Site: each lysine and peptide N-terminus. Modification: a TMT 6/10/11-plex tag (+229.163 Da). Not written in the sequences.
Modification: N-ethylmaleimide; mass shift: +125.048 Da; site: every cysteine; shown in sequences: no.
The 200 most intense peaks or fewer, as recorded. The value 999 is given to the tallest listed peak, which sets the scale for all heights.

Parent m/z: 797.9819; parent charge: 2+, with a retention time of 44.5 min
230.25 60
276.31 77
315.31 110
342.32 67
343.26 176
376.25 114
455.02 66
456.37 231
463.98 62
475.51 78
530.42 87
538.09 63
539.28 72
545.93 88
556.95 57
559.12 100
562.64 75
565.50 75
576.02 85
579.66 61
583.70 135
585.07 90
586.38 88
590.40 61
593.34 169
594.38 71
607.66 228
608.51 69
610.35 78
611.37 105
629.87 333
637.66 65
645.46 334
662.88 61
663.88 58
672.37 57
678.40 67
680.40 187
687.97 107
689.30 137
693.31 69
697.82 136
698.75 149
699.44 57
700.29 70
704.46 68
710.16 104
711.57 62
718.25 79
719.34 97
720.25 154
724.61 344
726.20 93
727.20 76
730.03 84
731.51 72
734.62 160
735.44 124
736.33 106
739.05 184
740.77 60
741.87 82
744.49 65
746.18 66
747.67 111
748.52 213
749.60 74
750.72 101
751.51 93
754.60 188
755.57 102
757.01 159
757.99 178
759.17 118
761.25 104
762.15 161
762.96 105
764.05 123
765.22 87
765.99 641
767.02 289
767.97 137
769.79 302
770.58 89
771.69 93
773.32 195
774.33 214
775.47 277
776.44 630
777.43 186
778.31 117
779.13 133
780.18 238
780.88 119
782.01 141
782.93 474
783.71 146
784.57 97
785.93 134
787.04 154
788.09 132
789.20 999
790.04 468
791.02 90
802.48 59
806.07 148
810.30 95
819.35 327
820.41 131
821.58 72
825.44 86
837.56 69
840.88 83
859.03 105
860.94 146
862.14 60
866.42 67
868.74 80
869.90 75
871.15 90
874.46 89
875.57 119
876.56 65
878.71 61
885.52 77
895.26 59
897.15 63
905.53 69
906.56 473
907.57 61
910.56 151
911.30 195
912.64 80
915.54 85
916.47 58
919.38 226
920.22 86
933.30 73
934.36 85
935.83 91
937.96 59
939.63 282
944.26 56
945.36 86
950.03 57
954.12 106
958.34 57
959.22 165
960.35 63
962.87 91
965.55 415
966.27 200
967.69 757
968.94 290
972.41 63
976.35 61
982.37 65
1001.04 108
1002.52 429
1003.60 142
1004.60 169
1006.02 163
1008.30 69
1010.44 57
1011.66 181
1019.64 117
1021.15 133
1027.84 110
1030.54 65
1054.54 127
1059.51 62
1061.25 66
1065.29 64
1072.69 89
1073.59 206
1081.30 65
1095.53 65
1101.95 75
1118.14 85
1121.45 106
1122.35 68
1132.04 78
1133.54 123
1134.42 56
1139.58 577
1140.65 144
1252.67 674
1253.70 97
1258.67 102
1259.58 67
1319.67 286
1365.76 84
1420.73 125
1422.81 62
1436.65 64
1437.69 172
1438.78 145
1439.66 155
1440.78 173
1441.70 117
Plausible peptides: {"ILHSILLNGETR": "99%"}
PTMs: only the fixed ones; Chemical formula: C68[13C]4H124N19[15N]O20; Monoisotopic mass: 1593.9405 Da; Precursor mass error: +5.5 ppm; Matched intensity: 20%; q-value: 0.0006; Order not fixed by the main ion series: N8-E10
Assigned peaks: 315.31 = a1 | 343.26 = b1 | 456.37 = b2 | 593.34 = b3 | 594.38 = b3 isotope | 672.37 = y6-NH3 | 680.40 = b4 | 689.30 = y6 | 775.47 = b5-H2O | 789.20 = p-H2O++ | 802.48 = y7 | 906.56 = b6 | 907.57 = b6 isotope | 915.54 = y8 | 916.47 = y8 isotope | 1002.52 = y9 | 1003.60 = y9 isotope | 1019.64 = b7 | 1139.58 = y10 | 1140.65 = y10 isotope | 1252.67 = y11 | 1253.70 = y11 isotope | 1319.67 = b10 | 1420.73 = b11

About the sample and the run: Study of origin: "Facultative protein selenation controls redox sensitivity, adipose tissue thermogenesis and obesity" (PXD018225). Source organism: Mus musculus. Proteins were subjected to digestion with trypsin. The measurements used LTQ Orbitrap Velos as the mass spectrometer and CID for fragmentation. Expect fragment mass errors of up to 0.5 m/z.